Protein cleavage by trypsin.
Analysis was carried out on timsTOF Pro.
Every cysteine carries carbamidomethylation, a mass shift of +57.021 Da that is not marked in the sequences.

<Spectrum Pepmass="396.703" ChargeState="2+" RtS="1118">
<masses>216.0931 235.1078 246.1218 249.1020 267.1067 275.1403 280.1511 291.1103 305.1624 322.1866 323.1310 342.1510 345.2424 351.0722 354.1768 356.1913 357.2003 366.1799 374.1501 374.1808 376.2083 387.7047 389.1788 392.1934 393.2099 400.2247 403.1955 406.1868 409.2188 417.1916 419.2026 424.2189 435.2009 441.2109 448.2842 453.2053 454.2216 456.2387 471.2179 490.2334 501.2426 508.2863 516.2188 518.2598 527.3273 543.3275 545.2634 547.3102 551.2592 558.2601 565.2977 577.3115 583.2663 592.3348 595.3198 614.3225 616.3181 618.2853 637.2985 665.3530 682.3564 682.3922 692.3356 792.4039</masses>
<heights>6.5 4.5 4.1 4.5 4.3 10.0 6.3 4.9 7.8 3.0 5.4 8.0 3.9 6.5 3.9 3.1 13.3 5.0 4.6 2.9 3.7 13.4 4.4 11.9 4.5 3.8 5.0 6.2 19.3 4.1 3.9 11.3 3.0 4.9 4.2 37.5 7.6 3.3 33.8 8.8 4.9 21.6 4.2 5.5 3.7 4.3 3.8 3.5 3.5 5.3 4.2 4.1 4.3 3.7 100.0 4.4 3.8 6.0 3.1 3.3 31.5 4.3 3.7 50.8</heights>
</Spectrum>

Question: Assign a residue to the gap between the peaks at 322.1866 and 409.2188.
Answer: Delta = 87.0322; match: serine (S) (residue mass 87.0320).

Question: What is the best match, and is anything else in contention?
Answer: QSPASFR
Confidence: 95%

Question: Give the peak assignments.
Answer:
m/z 280.1511: y5-18^2
m/z 305.1624: y2-17
m/z 322.1866: y2
m/z 366.1799: b4-18
m/z 392.1934: y3-17
m/z 403.1955: internal-PASF
m/z 409.2188: y3
m/z 453.2053: b5-18
m/z 471.2179: b5
m/z 577.3115: y5
m/z 618.2853: b6

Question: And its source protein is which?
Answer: LytTr DNA-binding domain protein (CCNA_00333, A0A0H3C5M7), residues 12 to 18.

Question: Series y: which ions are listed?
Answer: y2, y3 and y5.

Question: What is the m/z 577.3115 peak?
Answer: The signal at m/z 577.3115 is annotated y5: the last 5 residues (PASFR), charge 1+.